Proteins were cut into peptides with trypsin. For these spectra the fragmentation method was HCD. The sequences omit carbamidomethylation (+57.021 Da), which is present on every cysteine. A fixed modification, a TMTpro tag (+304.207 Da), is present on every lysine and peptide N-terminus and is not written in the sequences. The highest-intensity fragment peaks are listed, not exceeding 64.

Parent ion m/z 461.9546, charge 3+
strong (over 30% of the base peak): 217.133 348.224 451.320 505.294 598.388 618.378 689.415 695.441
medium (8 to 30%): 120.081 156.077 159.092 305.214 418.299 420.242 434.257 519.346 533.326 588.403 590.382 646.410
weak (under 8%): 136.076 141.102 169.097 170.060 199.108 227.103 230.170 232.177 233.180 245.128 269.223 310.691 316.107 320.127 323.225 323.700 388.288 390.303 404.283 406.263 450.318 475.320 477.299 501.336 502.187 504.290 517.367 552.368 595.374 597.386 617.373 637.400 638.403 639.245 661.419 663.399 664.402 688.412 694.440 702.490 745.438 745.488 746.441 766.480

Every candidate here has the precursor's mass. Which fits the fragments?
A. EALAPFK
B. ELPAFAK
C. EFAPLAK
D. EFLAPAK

Answer A: EALAPFK.

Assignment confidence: confident
Annotated peaks:
* 120.081 = immonium F
* 141.102 = int. AP-CO
* 169.097 = int. AP
* 217.133 = int. PF-CO
* 245.128 = int. PF
* 305.214 = whole tag
* 348.224 = y3(2+)
* 406.263 = a1
* 434.257 = b1
* 451.320 = y1
* 477.299 = a2
* 505.294 = b2
* 590.382 = a3
* 598.388 = y2
* 618.378 = b3
* 661.419 = a4
* 689.415 = b4
* 695.441 = y3
* 766.480 = y4